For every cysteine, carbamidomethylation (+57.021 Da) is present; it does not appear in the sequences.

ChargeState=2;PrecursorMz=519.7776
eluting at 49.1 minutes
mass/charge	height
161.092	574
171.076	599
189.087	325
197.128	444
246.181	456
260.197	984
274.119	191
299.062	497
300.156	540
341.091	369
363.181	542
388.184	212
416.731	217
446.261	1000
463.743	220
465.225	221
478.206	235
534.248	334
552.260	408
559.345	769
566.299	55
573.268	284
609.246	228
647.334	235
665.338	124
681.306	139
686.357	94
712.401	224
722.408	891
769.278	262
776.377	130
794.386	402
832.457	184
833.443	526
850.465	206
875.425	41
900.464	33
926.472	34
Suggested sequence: STQYLGELK
Reliability: 99%
Elemental formula: C46H75N11O16; Bond coverage: 5 of 8; Order not shown by the fragments: S1-T2, G6-E7, L8-K9
Annotated peaks: {"y2": 260.197, "y4": 446.261, "y5": 559.345, "y6": 722.408, "y7": 850.465, "b2": 189.087, "y7-H2O": 832.457, "y7-NH3": 833.443, "y7-H2O++": 416.731, "b2-H2O": 171.076, "a2": 161.092, "internal LGE": 300.156}

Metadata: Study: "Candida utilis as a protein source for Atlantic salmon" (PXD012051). Source species: Salmo salar. Sample conditions: material: blood plasma. The enzyme used for digestion was trypsin. MS used: Q Exactive.